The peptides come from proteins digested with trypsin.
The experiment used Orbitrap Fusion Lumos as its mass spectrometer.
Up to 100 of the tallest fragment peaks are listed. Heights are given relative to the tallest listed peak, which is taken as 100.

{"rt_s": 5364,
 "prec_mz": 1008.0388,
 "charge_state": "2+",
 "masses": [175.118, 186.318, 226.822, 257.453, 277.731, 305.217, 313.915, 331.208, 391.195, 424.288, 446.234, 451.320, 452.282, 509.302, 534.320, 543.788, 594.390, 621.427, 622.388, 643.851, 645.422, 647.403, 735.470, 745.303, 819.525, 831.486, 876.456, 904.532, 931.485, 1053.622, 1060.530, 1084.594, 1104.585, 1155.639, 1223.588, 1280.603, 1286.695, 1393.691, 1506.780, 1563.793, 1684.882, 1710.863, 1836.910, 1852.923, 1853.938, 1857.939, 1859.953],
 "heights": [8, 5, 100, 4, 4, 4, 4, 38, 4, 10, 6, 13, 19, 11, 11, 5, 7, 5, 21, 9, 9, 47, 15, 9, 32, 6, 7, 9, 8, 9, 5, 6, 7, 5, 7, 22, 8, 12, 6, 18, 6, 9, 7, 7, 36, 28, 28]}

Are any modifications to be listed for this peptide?
Yes, modified as follows: a TMTpro tag on the N-terminus.

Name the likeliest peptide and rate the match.
[+304.2071]-FGLLGYEAATLEDVGR
Certainty: near certain, 99%

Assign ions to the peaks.
331.208 -> y3; 1280.603 -> y12; 622.388 -> b3; 452.282 -> b1; 1563.793 -> y15; 735.470 -> b4; 1393.691 -> y13; 509.302 -> b2; 424.288 -> a1; 931.485 -> y9; 175.118 -> y1; 594.390 -> a3; 1223.588 -> y11; 1084.594 -> b7; 1506.780 -> y14; 446.234 -> y4; 1684.882 -> b13; 1155.639 -> b8; 1060.530 -> y10

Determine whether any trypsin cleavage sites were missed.
No missed cleavages.

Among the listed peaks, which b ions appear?
b1, b2, b3, b4, b7, b8 and b13.